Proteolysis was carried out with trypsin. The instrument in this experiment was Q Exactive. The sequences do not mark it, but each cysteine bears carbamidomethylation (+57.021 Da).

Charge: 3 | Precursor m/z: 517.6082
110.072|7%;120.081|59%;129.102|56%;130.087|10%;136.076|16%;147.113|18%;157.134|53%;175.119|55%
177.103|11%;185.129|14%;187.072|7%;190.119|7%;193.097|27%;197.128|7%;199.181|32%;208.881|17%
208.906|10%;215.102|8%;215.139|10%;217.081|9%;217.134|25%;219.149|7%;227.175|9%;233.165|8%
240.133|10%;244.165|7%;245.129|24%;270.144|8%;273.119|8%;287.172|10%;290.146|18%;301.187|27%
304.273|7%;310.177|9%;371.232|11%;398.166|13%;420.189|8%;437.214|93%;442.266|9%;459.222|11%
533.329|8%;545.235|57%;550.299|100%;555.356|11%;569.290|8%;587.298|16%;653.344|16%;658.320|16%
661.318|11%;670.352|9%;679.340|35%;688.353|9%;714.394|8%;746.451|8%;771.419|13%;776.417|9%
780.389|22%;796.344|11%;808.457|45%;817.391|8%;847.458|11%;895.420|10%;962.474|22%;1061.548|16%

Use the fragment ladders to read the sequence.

Precursor: m/z 517.6082; charge: 3+; neutral mass: 1549.803 Da.

y ladder, starting at 19.018 for water plus a proton, read from the C-terminus:
y1 175.119: +156.101 = R
y2 290.146: +115.027 = D
y3 437.214: +147.068 = F
y4 550.299: +113.085 = L/I
y5 679.340: +129.041 = E
y6 780.389: +101.049 = T
y7 895.420: +115.031 = D
Whole peptide (MH+) minus the last y ion: 655.39 = a gap that this step does not resolve

b-ion series, N-terminus onward, starting at 1.007 (a proton):
b2 185.129: +184.122 = tentatively A + L/I, order unknown
b4 442.266: +257.137 = tentatively E + K, or R + T, order unknown
b5 555.356: +113.090 = L/I
b7 771.419: +216.063 = tentatively D + T, or E + S, order unknown

b 555.356 plus y 895.420 differs from the neutral mass plus two protons by 101.04 = T

Reading, N- to C-terminus: <184.122><257.137>LTDTELFDR (unresolved stretches are given as masses). Any L could be I.

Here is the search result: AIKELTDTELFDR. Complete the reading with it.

The gap of 184.122 is AI, calculated 184.121.
The gap of 257.137 is KE, calculated 257.138.
The peptide's calculated mass is 1549.799 Da.

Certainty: 0.99
Peak assignments: [(120.081, "imm F"), (157.134, "a(2)"), (175.119, "y(1)"), (185.129, "b(2)"), (197.128, "internal LT-H2O"), (215.139, "internal LT"), (217.081, "internal TD"), (273.119, "y(2)-NH3"), (290.146, "y(2)"), (371.232, "internal IKE"), (420.189, "y(3)-NH3"), (437.214, "y(3)"), (442.266, "b(4)"), (550.299, "y(4)"), (555.356, "b(5)"), (679.340, "y(5)"), (771.419, "b(7)"), (780.389, "y(6)"), (895.420, "y(7)")]